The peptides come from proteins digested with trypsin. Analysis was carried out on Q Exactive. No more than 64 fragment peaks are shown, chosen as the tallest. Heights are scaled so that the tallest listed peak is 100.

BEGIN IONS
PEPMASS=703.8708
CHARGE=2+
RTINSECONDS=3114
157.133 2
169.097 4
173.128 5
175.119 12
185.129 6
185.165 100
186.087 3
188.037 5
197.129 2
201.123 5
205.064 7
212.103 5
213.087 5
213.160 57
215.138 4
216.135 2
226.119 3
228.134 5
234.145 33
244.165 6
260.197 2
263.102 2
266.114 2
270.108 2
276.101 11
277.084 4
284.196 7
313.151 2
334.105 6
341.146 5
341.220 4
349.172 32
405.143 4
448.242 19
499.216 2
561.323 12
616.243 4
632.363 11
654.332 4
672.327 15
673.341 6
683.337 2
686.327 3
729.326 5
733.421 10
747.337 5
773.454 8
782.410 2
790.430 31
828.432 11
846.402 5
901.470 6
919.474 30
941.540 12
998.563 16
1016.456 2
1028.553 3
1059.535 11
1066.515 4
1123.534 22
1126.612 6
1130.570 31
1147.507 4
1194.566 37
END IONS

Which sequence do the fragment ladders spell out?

Precursor record: m/z 703.8708 | charge 2+ | neutral mass 1405.727 Da.

y ladder as read from the C-terminus, with water plus a proton (19.018) as the base:
y2 234.145: +215.127 = possibly K + S (order not shown)
y3 349.172: +115.027 = D
y4 448.242: +99.070 = V
y5 561.323: +113.081 = L/I
y6 632.363: +71.040 = A
y7 733.421: +101.058 = T
y8 790.430: +57.009 = G
y9 919.474: +129.044 = E
y10 1066.515: +147.041 = M(+15.99)
y11 1123.534: +57.019 = G
y12 1194.566: +71.032 = A
From: last y ion; to: whole peptide (MH+); difference: 212.17 = possibly L/I + V (order not shown)

The b series is read from the N-terminus and starts from a proton (1.007):
b2 213.160: +212.153 = possibly L/I + V (order not shown)
b3 284.196: +71.036 = A
b4 341.220: +57.024 = G
b 846.402: +505.182 = a gap, left open

From these steps alone: <gap 212.153>AGM[Oxidation]EGTALVD<gap 215.127>. I and L are not distinguished.

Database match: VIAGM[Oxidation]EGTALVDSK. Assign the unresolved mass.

VI weighs 212.152, for the gap of 212.153.
SK weighs 215.127, for the gap of 215.127.
Peptide mass: 1405.712 Da (calculated).

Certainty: almost certain, 99%
Interpreted peaks: a2 185.165; b2 213.160; y12 1194.566; y2 234.145; y3 349.172; y8 790.430; y12-CH4SO 1130.570; y9 919.474; y11 1123.534; y4 448.242; y5 561.323; y6 632.363; int. AGM[Oxidation] 276.101; y11-CH4SO 1059.535; y7 733.421; int. GM[Oxidation] 205.064; b3 284.196; int. IA 185.129; y9-H2O 901.470; int. GM[Oxidation]E 334.105; b9 846.402; int. M[Oxidation]E 277.084; y13 2+ 654.332; int. AGM[Oxidation]E 405.143; y10 1066.515; b4 341.220; y2-H2O 216.135; b9-CH4SO 782.410; int. IA-CO 157.133